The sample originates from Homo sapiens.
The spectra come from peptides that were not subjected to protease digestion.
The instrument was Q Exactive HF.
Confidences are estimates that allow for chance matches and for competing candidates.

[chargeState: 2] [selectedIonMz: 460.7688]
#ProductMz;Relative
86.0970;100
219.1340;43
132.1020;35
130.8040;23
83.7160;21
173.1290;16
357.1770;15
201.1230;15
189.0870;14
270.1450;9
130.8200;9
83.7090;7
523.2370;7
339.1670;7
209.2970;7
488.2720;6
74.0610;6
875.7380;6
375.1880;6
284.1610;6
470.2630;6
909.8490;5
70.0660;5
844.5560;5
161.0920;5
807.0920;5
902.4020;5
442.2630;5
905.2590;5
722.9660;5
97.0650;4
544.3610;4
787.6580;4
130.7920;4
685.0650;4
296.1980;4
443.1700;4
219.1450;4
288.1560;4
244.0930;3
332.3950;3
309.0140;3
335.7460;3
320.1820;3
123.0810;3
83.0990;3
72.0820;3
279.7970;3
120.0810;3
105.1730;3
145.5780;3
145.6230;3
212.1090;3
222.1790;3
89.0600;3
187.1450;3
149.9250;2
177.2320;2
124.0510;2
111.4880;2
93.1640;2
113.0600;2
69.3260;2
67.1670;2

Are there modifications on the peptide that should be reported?
No, there is none to report.

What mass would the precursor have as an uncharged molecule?
By the relation M = (m/z − 1.00728) × 2, M is 919.523 Da.

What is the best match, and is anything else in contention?
ISSSILTSL - 98%

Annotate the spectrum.
86.0970 = Imm-L/I; 219.1340 = y2; 132.1020 = y1; 173.1290 = a2; 357.1770 = b4-H2O; 201.1230 = b2; 189.0870 = internal-TS; 270.1450 = b3-H2O; 488.2720 = b5; 74.0610 = Imm-T; 375.1880 = b4; 470.2630 = b5-H2O; 161.0920 = internal-TS-CO; 288.1560 = b3; 320.1820 = y3